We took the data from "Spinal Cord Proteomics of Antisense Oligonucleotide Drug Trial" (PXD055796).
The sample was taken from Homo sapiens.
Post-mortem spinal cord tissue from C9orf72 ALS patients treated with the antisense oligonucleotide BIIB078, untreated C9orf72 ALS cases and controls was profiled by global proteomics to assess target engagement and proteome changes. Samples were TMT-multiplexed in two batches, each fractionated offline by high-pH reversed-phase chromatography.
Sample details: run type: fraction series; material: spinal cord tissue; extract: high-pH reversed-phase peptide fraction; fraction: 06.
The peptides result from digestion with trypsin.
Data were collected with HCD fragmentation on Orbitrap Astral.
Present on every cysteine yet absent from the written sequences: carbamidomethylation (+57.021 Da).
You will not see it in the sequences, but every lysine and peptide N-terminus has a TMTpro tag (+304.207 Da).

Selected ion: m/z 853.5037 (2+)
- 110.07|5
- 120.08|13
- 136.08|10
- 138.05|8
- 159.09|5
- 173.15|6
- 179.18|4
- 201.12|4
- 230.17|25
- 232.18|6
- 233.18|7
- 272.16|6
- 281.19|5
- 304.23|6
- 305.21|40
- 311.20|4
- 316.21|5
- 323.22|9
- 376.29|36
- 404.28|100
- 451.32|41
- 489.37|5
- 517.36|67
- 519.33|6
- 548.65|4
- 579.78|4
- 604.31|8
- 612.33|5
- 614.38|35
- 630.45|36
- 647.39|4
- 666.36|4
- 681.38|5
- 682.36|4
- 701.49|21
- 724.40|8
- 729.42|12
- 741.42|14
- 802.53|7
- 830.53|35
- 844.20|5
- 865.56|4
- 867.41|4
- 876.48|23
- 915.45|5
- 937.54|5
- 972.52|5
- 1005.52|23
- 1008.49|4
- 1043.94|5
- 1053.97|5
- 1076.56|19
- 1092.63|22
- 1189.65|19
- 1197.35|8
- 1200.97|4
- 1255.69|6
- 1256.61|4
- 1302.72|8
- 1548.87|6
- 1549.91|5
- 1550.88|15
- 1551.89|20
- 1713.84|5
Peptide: VILAEFDYK, 99%
Elemental formula: C69[13C]14H130N12[15N]4O21 | Theoretical neutral mass: 1704.9948 Da | Matched intensity: 67% | Bonds covered: 8 of 8 | Observed mass: 1704.993 Da | Order taken from the database: none
Peaks accounted for:
F immonium 120.08
Y immonium 136.08
tag ion 305.21
a1 376.29
b1 404.28
y1 451.32
a2 489.37
b2 517.36
y2 614.38
b3 630.45
b4 701.49
y3 729.42
a5 802.53
b5 830.53
y4 876.48
y5 1005.52
y6 1076.56
b7 1092.63
y7 1189.65
b8 1255.69
y8 1302.72